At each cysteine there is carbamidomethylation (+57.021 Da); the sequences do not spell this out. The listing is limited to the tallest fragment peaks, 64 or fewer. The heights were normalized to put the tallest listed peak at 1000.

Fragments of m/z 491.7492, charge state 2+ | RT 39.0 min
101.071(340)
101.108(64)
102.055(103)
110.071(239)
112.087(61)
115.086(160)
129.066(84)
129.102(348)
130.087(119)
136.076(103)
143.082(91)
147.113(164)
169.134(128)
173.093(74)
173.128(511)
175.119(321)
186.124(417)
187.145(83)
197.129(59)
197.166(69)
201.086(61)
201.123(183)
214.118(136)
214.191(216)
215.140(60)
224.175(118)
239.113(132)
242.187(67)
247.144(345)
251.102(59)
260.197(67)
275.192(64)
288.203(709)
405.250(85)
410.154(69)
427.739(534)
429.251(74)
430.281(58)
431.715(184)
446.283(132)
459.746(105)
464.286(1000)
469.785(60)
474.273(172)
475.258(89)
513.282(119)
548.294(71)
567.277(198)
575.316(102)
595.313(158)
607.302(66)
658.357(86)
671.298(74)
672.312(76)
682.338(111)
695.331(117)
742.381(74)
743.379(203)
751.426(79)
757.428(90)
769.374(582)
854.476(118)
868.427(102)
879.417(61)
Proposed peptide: NVSSPHWR - very strong, 99%
Modified residues: none
Calculated mass: 981.4781 Da
Precursor error: +5.9 ppm
Intensity explained: 20%
Bond coverage: 5 of 7
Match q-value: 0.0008
From protein: Abasic site processing protein (pRL100040, Q1M888)
Protein positions: 79-86
Neutral mass: 981.484 Da
Residues the ladder does not order: P5-W7
Fragment assignments: 769.374 [y6] | 186.124 [a2] | 175.119 [y1] | 110.071 [Imm-H] | 595.313 [y4] | 214.118 [b2] | 682.338 [y5] | 868.427 [y7] | 112.087 [Imm-R-NH3]

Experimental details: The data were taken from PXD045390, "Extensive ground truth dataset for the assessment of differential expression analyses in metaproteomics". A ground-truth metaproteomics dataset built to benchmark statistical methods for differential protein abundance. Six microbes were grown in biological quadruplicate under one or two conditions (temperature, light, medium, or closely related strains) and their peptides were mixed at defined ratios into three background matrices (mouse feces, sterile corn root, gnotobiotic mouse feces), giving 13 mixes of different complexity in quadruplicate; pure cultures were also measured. Proteins were subjected to digestion with trypsin. Setup: Orbitrap Exploris 480, HCD.